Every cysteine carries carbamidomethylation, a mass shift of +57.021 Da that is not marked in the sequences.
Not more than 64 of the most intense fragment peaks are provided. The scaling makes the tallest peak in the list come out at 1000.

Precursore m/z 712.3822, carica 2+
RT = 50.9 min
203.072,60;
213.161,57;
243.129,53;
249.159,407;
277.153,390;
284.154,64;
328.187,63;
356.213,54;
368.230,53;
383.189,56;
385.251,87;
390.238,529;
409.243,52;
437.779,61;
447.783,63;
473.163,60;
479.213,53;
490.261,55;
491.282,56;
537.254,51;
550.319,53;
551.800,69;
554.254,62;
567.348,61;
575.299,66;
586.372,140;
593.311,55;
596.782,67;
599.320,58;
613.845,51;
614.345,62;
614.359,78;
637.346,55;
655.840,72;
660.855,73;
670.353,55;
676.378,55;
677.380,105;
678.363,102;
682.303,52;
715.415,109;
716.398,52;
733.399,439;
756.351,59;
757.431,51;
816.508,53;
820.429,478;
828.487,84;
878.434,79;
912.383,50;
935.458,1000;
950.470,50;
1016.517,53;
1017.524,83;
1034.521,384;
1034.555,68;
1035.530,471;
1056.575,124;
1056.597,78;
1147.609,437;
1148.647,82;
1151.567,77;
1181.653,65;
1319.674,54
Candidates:
- IYLVDSGGAYLPR - near certain, 99%
Mods: none | Taxon: Homo sapiens
Matched peaks:
203.072,60 n/a;
213.161,57 LV internal;
243.129,53 n/a;
249.159,407 a2;
277.153,390 b2;
284.154,64 n/a;
328.187,63 LVD internal;
356.213,54 n/a;
368.230,53 y3-NH3;
383.189,56 n/a;
385.251,87 y3;
390.238,529 b3;
409.243,52 n/a;
437.779,61 n/a;
447.783,63 n/a;
473.163,60 n/a;
479.213,53 n/a;
490.261,55 n/a;
491.282,56 n/a;
537.254,51 n/a;
550.319,53 n/a;
551.800,69 n/a;
554.254,62 n/a;
567.348,61 n/a;
575.299,66 n/a;
586.372,140 n/a;
593.311,55 n/a;
596.782,67 n/a;
599.320,58 n/a;
613.845,51 n/a;
614.345,62 n/a;
614.359,78 n/a;
637.346,55 n/a;
655.840,72 y12 2+;
660.855,73 n/a;
670.353,55 n/a;
676.378,55 y6;
677.380,105 n/a;
678.363,102 n/a;
682.303,52 n/a;
715.415,109 n/a;
716.398,52 n/a;
733.399,439 y7;
756.351,59 n/a;
757.431,51 n/a;
816.508,53 n/a;
820.429,478 y8;
828.487,84 n/a;
878.434,79 n/a;
912.383,50 n/a;
935.458,1000 y9;
950.470,50 n/a;
1016.517,53 y10-H2O;
1017.524,83 n/a;
1034.521,384 y10;
1034.555,68 n/a;
1035.530,471 y10 isotope;
1056.575,124 n/a;
1056.597,78 n/a;
1147.609,437 y11;
1148.647,82 n/a;
1151.567,77 n/a;
1181.653,65 n/a;
1319.674,54 n/a

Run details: Taxonomy: Homo sapiens. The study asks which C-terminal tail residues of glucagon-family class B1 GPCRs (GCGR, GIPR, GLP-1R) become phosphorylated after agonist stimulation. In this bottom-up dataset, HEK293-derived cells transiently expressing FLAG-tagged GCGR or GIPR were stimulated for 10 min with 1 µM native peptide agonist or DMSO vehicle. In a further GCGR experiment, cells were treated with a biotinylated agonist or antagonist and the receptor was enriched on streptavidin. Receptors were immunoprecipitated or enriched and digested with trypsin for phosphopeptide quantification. The sample: strain: FreeStyle 293-F; material: cells; treatment: glucagon (1-29); dose: 1 µM; time: 10 min. Peptides were generated by digestion with trypsin.